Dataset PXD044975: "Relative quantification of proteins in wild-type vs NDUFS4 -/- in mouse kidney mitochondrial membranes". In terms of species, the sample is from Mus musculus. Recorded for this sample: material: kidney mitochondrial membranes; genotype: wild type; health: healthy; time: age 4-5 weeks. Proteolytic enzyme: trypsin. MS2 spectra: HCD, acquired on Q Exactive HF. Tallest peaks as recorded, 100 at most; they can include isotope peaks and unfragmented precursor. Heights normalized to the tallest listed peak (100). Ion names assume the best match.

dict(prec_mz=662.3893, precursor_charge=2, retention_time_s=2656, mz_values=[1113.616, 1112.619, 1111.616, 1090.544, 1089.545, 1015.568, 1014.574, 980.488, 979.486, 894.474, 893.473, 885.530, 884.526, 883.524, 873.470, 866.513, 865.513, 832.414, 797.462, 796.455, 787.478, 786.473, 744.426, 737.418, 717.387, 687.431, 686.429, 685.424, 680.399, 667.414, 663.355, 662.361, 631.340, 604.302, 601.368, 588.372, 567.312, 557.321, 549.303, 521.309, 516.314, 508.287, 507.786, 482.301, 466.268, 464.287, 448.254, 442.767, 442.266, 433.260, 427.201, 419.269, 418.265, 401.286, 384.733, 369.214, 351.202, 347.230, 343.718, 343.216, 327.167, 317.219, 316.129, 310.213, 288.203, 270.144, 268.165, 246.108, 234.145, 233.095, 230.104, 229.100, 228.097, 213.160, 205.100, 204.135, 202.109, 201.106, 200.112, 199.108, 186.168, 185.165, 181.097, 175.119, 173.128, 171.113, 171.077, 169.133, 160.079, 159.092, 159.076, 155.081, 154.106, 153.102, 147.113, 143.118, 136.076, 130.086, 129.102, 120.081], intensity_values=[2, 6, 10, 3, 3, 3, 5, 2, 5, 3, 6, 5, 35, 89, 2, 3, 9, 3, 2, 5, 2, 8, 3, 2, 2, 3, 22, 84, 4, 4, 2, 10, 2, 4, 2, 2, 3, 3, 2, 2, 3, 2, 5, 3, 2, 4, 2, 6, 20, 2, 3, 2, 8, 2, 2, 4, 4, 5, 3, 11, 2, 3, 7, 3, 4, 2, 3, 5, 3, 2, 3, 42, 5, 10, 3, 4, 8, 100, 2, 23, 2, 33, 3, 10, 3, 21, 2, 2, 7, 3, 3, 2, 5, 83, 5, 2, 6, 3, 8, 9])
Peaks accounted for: 147.113 [y1], 204.135 [y2], 317.219 [y3], 418.265 [y4], 588.372 [y6], 685.424 [y7], 343.216 [y7²⁺], 786.473 [y8], 883.524 [y9], 442.266 [y9²⁺], 1014.574 [y10], 507.786 [y10²⁺], 1111.616 [y11], 213.160 [b2], 310.213 [b3], 129.102 [y1-H2O], 130.086 [y1-NH3], 667.414 [y7-H2O], 384.733 [y8-H2O²⁺], 865.513 [y9-H2O], 433.260 [y9-H2O²⁺], 185.165 [a2], 143.118 [internal-GL-CO], 155.081 [internal-PG], 171.113 [internal-GL], 181.097 [internal-PT-H2O], 199.108 [internal-PT], 201.106 [internal-PM-CO], 229.100 [internal-PM], 268.165 [internal-PGL], 369.214 [internal-TPGL], 427.201 [internal-PMPT], 466.268 [internal-PTPGL], 482.301 [internal-PGLTL], 567.312 [internal-PTPGLT], 186.168 [a2 isotope], 200.112 [internal-PT isotope], 202.109 [internal-PM-CO isotope], 230.104 [internal-PM isotope], 343.718 [y7²⁺ isotope], 419.269 [y4 isotope], 442.767 [y9²⁺ isotope], 508.287 [y10²⁺ isotope], 686.429 [y7 isotope], 687.431 [y7 2nd isotope], 787.478 [y8 isotope], 866.513 [y9-H2O isotope], 884.526 [y9 isotope], 885.530 [y9 2nd isotope], 1015.568 [y10 isotope], 1112.619 [y11 isotope], 1113.616 [y11 2nd isotope]
Sequence: LVPMPTPGLTLGK (confident, 99%)
Theoretical neutral mass: 1322.7632 Da
Error: +0.6 ppm
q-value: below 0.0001
Species: Mus musculus
Termini: one end was not made by the enzyme
Order taken from the database: L1-V2, G8-L9